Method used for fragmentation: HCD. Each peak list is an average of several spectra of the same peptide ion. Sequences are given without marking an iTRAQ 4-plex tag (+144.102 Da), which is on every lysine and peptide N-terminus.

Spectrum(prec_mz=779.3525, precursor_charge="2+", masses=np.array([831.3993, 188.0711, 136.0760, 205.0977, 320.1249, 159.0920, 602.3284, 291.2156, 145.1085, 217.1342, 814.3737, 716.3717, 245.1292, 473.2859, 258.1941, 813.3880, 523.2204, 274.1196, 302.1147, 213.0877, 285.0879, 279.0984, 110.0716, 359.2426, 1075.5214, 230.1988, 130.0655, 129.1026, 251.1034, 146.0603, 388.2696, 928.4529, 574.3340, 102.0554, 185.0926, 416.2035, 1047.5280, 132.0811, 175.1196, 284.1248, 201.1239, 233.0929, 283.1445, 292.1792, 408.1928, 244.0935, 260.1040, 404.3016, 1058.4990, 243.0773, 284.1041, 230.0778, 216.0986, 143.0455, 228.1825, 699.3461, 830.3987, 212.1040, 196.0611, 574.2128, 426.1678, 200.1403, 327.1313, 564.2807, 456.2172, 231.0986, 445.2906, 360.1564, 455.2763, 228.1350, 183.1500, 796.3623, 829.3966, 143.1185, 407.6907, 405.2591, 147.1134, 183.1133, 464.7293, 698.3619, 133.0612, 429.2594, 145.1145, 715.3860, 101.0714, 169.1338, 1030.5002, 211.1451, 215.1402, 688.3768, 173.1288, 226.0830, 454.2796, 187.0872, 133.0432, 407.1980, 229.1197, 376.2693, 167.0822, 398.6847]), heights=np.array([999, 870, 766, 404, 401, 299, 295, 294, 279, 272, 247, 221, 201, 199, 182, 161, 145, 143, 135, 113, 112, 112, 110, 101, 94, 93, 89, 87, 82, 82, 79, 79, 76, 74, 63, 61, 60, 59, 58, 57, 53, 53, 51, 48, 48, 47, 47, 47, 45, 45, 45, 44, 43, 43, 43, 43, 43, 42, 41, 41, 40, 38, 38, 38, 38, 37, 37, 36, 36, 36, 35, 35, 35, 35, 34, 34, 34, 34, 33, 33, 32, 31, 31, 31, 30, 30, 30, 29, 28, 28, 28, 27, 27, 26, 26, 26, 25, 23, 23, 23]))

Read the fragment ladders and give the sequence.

The neutral mass of the precursor (m/z 779.3525, 2+) is 1556.690 Da.

b ions read from the N-terminal end; the starting point is a proton (1.007):
b1 258.1941: +257.1868 = L/I with the terminal +144.10
b2 359.2426: +101.0485 = T
b3 473.2859: +114.0433 = N
b4 602.3284: +129.0425 = E
b5 716.3717: +114.0433 = N
b6 831.3993: +115.0276 = D
b7 928.4529: +97.0536 = P
b8 1075.5214: +147.0685 = F
Going from the last b ion to the whole peptide (MH+ minus water): 464.17 = a gap, not read here

Partial sequence: LTNENDPF[gap 464.17]. L stands for leucine or isoleucine, which have the same mass.

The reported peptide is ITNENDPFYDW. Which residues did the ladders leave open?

YDW accounts for the 464.17 gap (calc. 464.170).
Whole peptide: calculated 1556.691 Da, measured 1556.690.

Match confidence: near certain, 99%
Assignments: 205.0977 is y1+ | 320.1249 is y2+ | 258.1941 is b1+ | 359.2426 is b2+ | 473.2859 is b3+ | 602.3284 is b4+ | 716.3717 is b5+ | 831.3993 is b6+ | 928.4529 is b7+ | 1075.5214 is b8+ | 187.0872 is y1-H2O+ | 302.1147 is y2-H2O+ | 455.2763 is b3-H2O+ | 698.3619 is b5-H2O+ | 699.3461 is b5-NH3+ | 813.3880 is b6-H2O+ | 814.3737 is b6-NH3+ | 1058.4990 is b8-NH3+ | 230.1988 is a1+ | 445.2906 is a3+ | 574.3340 is a4+ | 688.3768 is a5+ | 1047.5280 is a8+ | 185.0926 is internal DP-CO | 213.0877 is internal DP | 216.0986 is internal TN | 217.1342 is internal PF-CO | 226.0830 is internal NE-H2O | 230.0778 is internal ND | 244.0935 is internal NE | 245.1292 is internal PF | 251.1034 is internal YD-CO | 279.0984 is internal YD | 327.1313 is internal NDP | 360.1564 is internal DPF | 408.1928 is internal PFY | 426.1678 is internal FYD | 523.2204 is internal DPFY | 102.0554 is imm. E | 136.0760 is imm. Y | 159.0920 is imm. W | 145.1085 is intact tag